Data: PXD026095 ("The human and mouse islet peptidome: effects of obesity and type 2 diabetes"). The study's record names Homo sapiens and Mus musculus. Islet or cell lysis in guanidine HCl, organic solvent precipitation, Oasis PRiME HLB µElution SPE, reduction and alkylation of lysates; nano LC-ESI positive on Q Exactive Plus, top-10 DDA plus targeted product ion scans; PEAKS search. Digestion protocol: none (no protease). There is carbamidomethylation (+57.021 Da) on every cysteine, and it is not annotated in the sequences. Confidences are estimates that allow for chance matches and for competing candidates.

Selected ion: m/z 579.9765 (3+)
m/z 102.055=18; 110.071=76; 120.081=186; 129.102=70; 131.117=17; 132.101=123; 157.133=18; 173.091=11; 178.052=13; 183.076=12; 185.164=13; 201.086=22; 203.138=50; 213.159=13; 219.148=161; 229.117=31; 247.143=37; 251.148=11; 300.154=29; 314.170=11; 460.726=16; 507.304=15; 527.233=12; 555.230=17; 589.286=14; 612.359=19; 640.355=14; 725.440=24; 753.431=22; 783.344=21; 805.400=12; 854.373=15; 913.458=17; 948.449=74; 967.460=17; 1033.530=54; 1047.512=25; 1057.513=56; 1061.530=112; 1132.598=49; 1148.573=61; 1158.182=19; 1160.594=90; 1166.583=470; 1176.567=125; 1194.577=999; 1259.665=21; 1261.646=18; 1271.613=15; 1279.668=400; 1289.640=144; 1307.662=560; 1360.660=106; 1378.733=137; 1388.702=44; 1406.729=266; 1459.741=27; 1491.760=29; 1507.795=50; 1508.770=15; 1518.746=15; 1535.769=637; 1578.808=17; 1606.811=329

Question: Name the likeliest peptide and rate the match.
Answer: FVKQHLCGSHLVEAL
Certainty: 0.99

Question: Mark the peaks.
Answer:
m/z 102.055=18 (immonium E); 110.071=76 (immonium H); 120.081=186 (immonium F); 129.102=70 (none); 131.117=17 (none); 132.101=123 (y(1)+); 157.133=18 (none); 173.091=11 (int EA-CO); 178.052=13 (none); 183.076=12 (int EA-H2O); 185.164=13 (int LV-CO); 201.086=22 (int EA); 203.138=50 (y(2)+); 213.159=13 (int LV); 219.148=161 (a(2)+); 229.117=31 (int VE); 247.143=37 (b(2)+); 251.148=11 (int HL); 300.154=29 (int VEA); 314.170=11 (y(3)-H2O+); 460.726=16 (none); 507.304=15 (int KQHL); 527.233=12 (none); 555.230=17 (none); 589.286=14 (none); 612.359=19 (a(5)+); 640.355=14 (b(5)+); 725.440=24 (a(6)+); 753.431=22 (b(6)+); 783.344=21 (none); 805.400=12 (none); 854.373=15 (none); 913.458=17 (b(7)+); 948.449=74 (none); 967.460=17 (y(9)-H2O+); 1033.530=54 (none); 1047.512=25 (none); 1057.513=56 (b(9)+); 1061.530=112 (none); 1132.598=49 (none); 1148.573=61 (none); 1158.182=19 (none); 1160.594=90 (none); 1166.583=470 (a(10)+); 1176.567=125 (b(10)-H2O+); 1194.577=999 (b(10)+); 1259.665=21 (none); 1261.646=18 (none); 1271.613=15 (none); 1279.668=400 (a(11)+); 1289.640=144 (b(11)-H2O+); 1307.662=560 (b(11)+); 1360.660=106 (none); 1378.733=137 (a(12)+); 1388.702=44 (none); 1406.729=266 (b(12)+); 1459.741=27 (none); 1491.760=29 (y(13)+); 1507.795=50 (none); 1508.770=15 (none); 1518.746=15 (b(13)-NH3+); 1535.769=637 (b(13)+); 1578.808=17 (a(14)+); 1606.811=329 (b(14)+)

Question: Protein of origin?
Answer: Insulin-2 (Ins2, P01326, Mus musculus), residues 25 to 39.

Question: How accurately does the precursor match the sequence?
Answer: The calculated value is m/z 579.9750, and the resulting error is +2.6 ppm.